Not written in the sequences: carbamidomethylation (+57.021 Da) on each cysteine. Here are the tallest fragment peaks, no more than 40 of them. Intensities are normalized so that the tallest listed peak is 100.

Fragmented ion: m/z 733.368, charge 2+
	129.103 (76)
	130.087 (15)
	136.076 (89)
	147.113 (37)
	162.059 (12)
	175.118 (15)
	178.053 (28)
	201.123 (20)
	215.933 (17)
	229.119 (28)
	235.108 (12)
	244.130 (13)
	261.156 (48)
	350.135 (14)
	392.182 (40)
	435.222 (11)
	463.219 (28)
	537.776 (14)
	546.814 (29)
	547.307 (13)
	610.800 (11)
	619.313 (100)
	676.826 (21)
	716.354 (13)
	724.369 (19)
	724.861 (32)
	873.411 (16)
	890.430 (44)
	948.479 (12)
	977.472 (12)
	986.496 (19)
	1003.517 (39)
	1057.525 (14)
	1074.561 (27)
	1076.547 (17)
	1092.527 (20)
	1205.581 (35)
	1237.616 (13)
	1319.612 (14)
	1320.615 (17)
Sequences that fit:
* LDYALSREQENK [confident, 99%]
PTMs: none
Elemental formula: C62H100N18O23
Monoisotopic mass: 1464.7209 Da
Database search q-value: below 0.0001
Protein: ferredoxin--NADP(+) reductase (Esi_0112_0005, D8LCX8)
Protein's organism: Ectocarpus siliculosus
Measured neutral mass: 1464.721 Da
Order taken from the database: S6-E8
Assigned peaks:
- y1-H2O, 129.103
- y1-NH3, 130.087
- imm(Y), 136.076
- y1, 147.113
- a2, 201.123
- b2, 229.119
- internal-YA, 235.108
- y2-NH3, 244.130
- y2, 261.156
- internal-DYA, 350.135
- b3, 392.182
- a4, 435.222
- b4, 463.219
- y9^2, 537.776
- y10-NH3^2, 610.800
- y10^2, 619.313
- y11^2, 676.826
- precursor-H2O^2, 724.369
- precursor-NH3^2, 724.861
- y7-NH3, 873.411
- y7, 890.430
- b8, 948.479
- y8-NH3, 986.496
- y8, 1003.517
- y9-NH3, 1057.525
- y9, 1074.561
- b9, 1076.547
- b10, 1205.581
- y10, 1237.616

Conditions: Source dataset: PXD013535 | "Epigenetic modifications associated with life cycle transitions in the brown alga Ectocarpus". The sample was obtained from Ectocarpus siliculosus. The sample: strain: Ec32; material: histones from isolated nuclei; extract: acid-extracted histones, SDS-PAGE gel band, protease digest. Protein cleavage by trypsin. MS/MS on Q Exactive HF-X, fragmentation by HCD.